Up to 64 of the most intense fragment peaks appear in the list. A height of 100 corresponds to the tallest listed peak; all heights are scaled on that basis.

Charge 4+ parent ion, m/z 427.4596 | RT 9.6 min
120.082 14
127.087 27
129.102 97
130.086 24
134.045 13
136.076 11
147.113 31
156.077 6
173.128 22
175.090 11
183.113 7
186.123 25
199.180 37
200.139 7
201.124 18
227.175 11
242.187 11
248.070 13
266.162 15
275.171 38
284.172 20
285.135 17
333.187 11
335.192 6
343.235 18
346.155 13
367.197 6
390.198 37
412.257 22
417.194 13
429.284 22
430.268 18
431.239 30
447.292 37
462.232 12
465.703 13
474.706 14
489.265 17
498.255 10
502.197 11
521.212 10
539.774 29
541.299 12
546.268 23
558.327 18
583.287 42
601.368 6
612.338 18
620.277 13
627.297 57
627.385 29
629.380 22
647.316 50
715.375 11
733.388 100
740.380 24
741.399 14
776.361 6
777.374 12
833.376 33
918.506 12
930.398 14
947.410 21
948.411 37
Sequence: KITSQAMNGETDFHK
Confidence: 99%
Elemental formula: C72H115N21O25S; Theoretical neutral mass: 1705.8094 Da; Precursor mass error: -0.0 ppm; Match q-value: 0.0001; Order taken from the database: K1-I2, A6-N8
Peak annotations: 120.082 [imm. F], 129.102 [y1-H2O], 130.086 [y1-NH3], 147.113 [y1], 242.187 [b2], 266.162 [y2-H2O], 284.172 [y2], 343.235 [b3], 412.257 [b4-H2O], 417.194 [y7++], 430.268 [b4], 431.239 [y3], 465.703 [y8-NH3++], 541.299 [b5-NH3], 546.268 [y4], 558.327 [b5], 612.338 [b6-NH3], 647.316 [y5], 776.361 [y6], 833.376 [y7], 930.398 [y8-NH3]

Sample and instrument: Digestion enzyme: trypsin.